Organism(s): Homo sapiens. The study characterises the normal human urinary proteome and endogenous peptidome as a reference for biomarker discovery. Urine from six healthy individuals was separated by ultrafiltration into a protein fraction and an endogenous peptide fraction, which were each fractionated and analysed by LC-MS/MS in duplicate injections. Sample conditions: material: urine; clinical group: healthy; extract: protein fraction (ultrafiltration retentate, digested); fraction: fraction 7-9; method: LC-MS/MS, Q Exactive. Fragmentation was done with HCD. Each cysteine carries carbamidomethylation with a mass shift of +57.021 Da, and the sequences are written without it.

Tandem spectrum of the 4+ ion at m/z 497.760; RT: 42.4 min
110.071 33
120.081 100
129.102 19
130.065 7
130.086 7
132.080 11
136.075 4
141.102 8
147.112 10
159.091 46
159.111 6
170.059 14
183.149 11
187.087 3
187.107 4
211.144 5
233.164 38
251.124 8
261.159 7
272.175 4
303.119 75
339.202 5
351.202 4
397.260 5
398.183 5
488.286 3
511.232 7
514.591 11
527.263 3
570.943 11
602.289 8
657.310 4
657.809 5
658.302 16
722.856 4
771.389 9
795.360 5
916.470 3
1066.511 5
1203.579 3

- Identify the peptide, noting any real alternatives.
  FLWPLQHGTLHFCGFK (strong, 90%)

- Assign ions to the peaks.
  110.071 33 imm H
120.081 100 imm F
129.102 19 y1-H2O
130.065 7 ?
130.086 7 y1-NH3
132.080 11 ?
136.075 4 ?
141.102 8 ?
147.112 10 y1
159.091 46 imm W
159.111 6 ?
170.059 14 ?
183.149 11 internal PL-CO
187.087 3 ?
187.107 4 ?
211.144 5 internal PL
233.164 38 a2
251.124 8 ?
261.159 7 b2
272.175 4 ?
303.119 75 ?
339.202 5 internal PLQ
351.202 4 y3
397.260 5 ?
398.183 5 y6 2+
488.286 3 ?
511.232 7 y4
514.591 11 y13 3+
527.263 3 ?
570.943 11 ?
602.289 8 y10 2+
657.310 4 y11-H2O 2+
657.809 5 y11-NH3 2+
658.302 16 y5
722.856 4 y12 2+
771.389 9 y13 2+
795.360 5 y6
916.470 3 ?
1066.511 5 y9
1203.579 3 y10

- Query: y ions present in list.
  y1, y3, y4, y5, y6, y9, y10, y12 and y13.

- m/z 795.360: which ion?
  m/z 795.360 corresponds to y6, i.e. the last 6 residues (HFCGFK), charge 1+.